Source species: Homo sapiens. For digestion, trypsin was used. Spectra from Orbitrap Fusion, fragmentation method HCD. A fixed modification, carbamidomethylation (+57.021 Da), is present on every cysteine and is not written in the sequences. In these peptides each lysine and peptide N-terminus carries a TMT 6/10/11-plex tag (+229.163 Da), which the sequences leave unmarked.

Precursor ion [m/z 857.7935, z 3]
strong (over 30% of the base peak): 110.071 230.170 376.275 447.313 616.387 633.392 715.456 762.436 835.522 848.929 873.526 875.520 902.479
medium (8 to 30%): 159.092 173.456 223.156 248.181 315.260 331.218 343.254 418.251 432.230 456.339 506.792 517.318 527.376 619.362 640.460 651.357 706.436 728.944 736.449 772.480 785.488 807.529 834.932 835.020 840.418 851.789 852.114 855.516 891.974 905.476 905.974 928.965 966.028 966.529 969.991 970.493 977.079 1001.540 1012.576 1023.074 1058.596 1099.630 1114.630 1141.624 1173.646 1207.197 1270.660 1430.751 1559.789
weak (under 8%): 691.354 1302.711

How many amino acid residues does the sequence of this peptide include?
Number of residues: 18.

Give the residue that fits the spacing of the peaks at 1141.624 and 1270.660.
That is a gap of 129.036, so it matches glutamate (E) (residue mass 129.043).

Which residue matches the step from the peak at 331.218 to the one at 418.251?
The interval measures 87.033 and matches serine (S), residue mass 87.032.

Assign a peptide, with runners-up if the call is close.
TSVVVGTWNQEEHIEWAK
How sure: secure, 99%

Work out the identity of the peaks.
762.436  y4
875.520  y5
633.392  y3
230.170  whole tag
616.387  b4
110.071  immonium H
376.275  y1
715.456  b5
447.313  y2
873.526  b7
848.929  b13 2+
1559.789  b12
1012.576  y6
970.493  b15 2+ 13C
517.318  b3
772.480  b6
1173.646  b9
852.114  prec-NH3 3+
506.792  y6 2+
159.092  immonium W
969.991  b15 2+
1141.624  y7
1270.660  y8
905.974  b14 2+ 13C
851.789  prec-H2O 3+
1430.751  b11
855.516  b7-H2O
418.251  b2
331.218  b1
840.418  b13-NH3 2+
905.476  b14 2+
928.965  y13 2+
691.354  y9-NH3 2+

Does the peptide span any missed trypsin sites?
There are none.

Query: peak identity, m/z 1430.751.
That's b11 at m/z 1430.751, in other words the first 11 residues (TSVVVGTWNQE), charge 1+.